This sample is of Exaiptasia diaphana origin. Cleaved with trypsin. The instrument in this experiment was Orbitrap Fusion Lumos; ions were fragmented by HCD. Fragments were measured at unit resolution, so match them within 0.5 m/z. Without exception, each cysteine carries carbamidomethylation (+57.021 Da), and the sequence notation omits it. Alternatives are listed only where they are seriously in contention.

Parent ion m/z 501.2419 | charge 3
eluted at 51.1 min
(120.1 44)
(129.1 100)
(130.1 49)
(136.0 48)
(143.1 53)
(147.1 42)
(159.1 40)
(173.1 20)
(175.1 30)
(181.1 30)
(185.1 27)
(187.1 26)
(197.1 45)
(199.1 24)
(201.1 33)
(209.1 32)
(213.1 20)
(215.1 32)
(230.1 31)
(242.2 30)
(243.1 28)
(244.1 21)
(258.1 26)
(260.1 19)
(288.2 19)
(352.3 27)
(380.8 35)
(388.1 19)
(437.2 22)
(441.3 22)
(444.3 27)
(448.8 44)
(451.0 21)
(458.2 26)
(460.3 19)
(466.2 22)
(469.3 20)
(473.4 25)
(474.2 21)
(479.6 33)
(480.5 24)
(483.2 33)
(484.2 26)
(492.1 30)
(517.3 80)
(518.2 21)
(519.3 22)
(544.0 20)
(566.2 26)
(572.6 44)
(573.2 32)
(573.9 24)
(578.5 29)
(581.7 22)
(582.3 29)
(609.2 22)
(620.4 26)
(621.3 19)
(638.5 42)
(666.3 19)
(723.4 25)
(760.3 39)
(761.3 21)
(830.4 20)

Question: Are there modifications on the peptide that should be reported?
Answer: Modifications to report: none.

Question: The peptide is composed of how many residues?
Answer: It contains 12 residues.

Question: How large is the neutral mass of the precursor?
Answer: Mass (neutral) 1500.704 Da, computed as (m/z − 1.00728) × 3.

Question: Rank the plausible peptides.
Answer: EPLESWGHEYVR
Estimated probability: 0.99
Lower-ranked matches: none

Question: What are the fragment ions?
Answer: 136.0 immonium Y | 159.1 immonium W | 175.1 y1 | 199.1 a2 | 209.1 b2-H2O | 352.3 y5++ | 380.8 y6++ | 437.2 y3 | 469.3 b4 | 517.3 y8++ | 566.2 y4 | 581.7 y9++ | 638.5 y10++ | 760.3 y6 | 761.3 y6 13C

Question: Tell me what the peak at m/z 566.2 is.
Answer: m/z: 566.2 | Ion: y4 | Description: the last 4 residues (EYVR), charge 1+

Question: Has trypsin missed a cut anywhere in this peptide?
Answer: Count: 0.

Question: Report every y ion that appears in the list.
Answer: y1, y3, y4, y5, y6, y8, y9 and y10.